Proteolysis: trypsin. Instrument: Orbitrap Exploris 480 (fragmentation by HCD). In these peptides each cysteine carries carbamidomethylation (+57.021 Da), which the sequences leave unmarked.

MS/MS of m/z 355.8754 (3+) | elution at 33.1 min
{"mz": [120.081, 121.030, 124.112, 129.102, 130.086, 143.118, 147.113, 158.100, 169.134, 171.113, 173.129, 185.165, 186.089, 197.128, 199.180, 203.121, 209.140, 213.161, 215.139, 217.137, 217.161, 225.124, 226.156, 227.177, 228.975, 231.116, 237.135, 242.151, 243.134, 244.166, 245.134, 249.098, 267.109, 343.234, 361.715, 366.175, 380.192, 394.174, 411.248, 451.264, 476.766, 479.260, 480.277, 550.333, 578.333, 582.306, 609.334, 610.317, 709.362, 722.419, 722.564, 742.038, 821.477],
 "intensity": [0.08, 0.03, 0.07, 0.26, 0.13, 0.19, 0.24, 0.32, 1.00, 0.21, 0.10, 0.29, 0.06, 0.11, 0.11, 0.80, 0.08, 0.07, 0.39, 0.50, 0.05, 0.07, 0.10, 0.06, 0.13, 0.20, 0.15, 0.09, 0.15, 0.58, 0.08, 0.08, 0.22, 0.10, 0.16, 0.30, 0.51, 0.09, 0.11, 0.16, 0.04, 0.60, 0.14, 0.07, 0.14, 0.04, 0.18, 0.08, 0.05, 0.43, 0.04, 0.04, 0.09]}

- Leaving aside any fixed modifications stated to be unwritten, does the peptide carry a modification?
  None.

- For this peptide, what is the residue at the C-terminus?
  Lysine (K)

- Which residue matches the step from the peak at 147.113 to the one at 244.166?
  Subtraction gives 97.053, which matches the residue mass of proline (P) (97.053).

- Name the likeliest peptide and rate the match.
  LMVLEHVPK 0.99

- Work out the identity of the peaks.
  129.10	y1-H2O
130.09	y1-NH3
147.11	y1
217.14	a2
226.16	y2-H2O
244.17	y2
245.13	b2
343.23	y3
361.72	y6++
366.18	internal EHV
380.19	internal LEH
411.25	y7++
476.77	y8++
479.26	internal VLEH
609.33	y5
722.42	y6
821.48	y7

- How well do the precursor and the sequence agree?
  Compared with the calculated m/z (355.8757), the error amounts to -0.8 ppm.

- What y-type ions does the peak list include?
  y1, y2, y3, y5, y6, y7 and y8.